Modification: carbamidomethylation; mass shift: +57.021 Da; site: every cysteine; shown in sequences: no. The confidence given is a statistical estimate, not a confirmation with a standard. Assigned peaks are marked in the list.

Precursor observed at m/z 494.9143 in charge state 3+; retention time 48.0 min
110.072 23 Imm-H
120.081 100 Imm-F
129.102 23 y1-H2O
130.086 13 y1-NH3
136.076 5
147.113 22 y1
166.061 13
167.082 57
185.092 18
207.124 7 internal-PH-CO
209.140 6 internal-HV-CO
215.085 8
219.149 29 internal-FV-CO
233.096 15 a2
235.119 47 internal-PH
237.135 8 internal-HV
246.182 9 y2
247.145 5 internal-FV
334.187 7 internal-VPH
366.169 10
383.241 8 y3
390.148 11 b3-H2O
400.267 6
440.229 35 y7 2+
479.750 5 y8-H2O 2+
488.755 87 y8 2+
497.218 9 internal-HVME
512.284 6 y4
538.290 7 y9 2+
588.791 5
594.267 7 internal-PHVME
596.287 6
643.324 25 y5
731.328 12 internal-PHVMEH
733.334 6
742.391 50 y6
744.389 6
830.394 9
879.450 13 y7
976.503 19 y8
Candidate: EMFVPHVMEHVK (confidence 99%)
Mods: none; Chemical formula: C67H103N17O17S2; Explained intensity: 80%; Bond coverage: 9 of 11; Organism: Homo sapiens; Observed mass: 1481.721 Da; Residues the ladder does not order: E1-F3

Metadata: The sample was sourced from Homo sapiens. Sample conditions: strain: U2OS; treatment: hydroxyurea; time: 2 h; extract: His10-SUMO-2 conjugate purification (denaturing). Enzyme: trypsin. The spectra were recorded with HCD fragmentation.